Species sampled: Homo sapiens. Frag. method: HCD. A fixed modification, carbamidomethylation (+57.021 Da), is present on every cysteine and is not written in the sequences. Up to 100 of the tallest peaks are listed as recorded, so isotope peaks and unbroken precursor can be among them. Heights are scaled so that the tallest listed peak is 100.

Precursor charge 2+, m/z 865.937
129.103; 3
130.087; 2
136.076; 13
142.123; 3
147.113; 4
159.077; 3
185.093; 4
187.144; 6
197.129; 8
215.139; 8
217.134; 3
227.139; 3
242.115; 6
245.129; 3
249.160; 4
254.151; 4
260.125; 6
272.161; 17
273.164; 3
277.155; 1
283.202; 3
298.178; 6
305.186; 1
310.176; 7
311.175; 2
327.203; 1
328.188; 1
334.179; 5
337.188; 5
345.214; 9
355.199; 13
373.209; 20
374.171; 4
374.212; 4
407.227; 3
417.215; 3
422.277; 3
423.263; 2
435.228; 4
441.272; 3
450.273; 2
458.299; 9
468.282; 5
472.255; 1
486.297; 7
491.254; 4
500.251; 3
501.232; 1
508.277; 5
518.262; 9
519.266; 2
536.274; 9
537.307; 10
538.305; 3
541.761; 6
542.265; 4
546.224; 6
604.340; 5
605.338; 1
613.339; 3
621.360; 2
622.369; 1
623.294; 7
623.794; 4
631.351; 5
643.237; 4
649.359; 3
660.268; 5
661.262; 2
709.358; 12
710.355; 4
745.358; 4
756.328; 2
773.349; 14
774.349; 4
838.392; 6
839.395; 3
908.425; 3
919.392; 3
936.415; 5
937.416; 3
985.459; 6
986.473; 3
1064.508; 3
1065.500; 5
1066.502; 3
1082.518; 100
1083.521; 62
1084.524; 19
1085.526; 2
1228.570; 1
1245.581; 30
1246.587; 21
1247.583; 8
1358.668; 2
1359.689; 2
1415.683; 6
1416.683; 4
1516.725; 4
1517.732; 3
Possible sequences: {"ITTGLYPFEGDNIYK": "99%"}
Molecular formula: C81H119N17O25
Calculated mass: 1729.8563 Da
Explained intensity: 80%
From protein: Serine/threonine-protein kinase STK11 (STK11, Q15831)
Location: 248-262
Species: Homo sapiens
Precursor neutral mass: 1729.859 Da
Order not shown by the fragments: I1-T2, G10-D11
Annotated peaks:
1082.518  y9
1083.521  y9 M+1
1245.581  y10
1246.587  y10 M+1
373.209  b4
1084.524  y9 M+2
272.161  internal TGL
136.076  imm Y
355.199  b4-H2O
709.358  y6
537.307  y4
345.214  a4
458.299  a5
215.139  b2
1247.583  y10 M+2
197.129  b2-H2O
310.176  y2
623.294  y10(2+)
486.297  b5
838.392  y7
985.459  y8
187.144  a2
298.178  b3-H2O
1415.683  y12
242.115  internal TTG-H2O
546.224  internal PFEGD
541.761  y9(2+)
260.125  internal TTG
660.268  internal PFEGDN
1065.500  y9-NH3
631.351  b6-H2O
468.282  b5-H2O
334.179  internal GLY
374.212  b4 M+1
435.228  internal TGLY
623.794  y10(2+) M+1
374.171  internal PFE
1516.725  y13
1416.683  y12 M+1
542.265  y9(2+) M+1
254.151  internal TGL-H2O
710.355  y6 M+1
249.160  internal LY-CO
147.113  y1
245.129  internal PF
217.134  internal PF-CO
649.359  b6
159.077  internal TG
1517.732  y13 M+1
538.305  y4 M+1
839.395  y7 M+1
1066.502  y9-NH3 M+1
129.103  y1-H2O
1064.508  y9-H2O
273.164  internal TGL M+1
423.263  y3
1085.526  y9 M+3
130.087  y1-NH3
621.360  a6
1358.668  y11
277.155  internal LY
1228.570  y10-NH3